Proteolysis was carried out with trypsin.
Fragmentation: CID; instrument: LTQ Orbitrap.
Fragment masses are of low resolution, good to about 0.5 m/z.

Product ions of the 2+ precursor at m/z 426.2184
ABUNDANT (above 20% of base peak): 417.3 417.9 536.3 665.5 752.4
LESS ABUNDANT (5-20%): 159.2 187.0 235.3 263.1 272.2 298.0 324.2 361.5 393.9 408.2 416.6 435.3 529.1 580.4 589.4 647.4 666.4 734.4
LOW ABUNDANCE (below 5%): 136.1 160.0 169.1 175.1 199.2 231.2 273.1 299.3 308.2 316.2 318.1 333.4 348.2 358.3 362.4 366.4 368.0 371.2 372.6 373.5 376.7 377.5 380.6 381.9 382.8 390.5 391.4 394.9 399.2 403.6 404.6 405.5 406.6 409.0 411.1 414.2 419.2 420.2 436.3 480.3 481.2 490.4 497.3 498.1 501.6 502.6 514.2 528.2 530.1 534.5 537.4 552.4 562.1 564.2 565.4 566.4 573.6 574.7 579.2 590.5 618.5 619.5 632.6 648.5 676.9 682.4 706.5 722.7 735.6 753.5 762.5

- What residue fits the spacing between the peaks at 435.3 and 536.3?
  Peak-to-peak difference 101.0; matches threonine (T), residue mass 101.0.

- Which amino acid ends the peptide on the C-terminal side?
  The residue is arginine (R).

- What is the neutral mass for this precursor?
  By the relation M = (m/z − 1.00728) × 2, M is 850.422 Da.

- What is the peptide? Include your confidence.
  VSETYPR
Probability correct: 0.99

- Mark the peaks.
  159.2 is a2; 169.1 is b2-18; 175.1 is y1; 187.0 is b2; 272.2 is y2; 316.2 is b3; 399.2 is b4-18; 435.3 is y3; 436.3 is y3 13C; 536.3 is y4; 537.4 is y4 13C; 580.4 is b5; 647.4 is y5-18; 648.5 is y5-18 13C; 665.5 is y5; 666.4 is y5 13C; 734.4 is y6-18; 735.6 is y6-18 13C; 752.4 is y6; 753.5 is y6 13C

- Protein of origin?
  Chitooligosaccharide deacetylase (puuE, A0A8I2GVK5, Rhizobium leguminosarum), residues 2 to 8.

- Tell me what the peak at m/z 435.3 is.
  m/z 435.3 is due to y3, that is, the last 3 residues (YPR), charge 1+.

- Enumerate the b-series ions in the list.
  b2, b3 and b5.

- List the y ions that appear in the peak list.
  y1, y2, y3, y4, y5 and y6.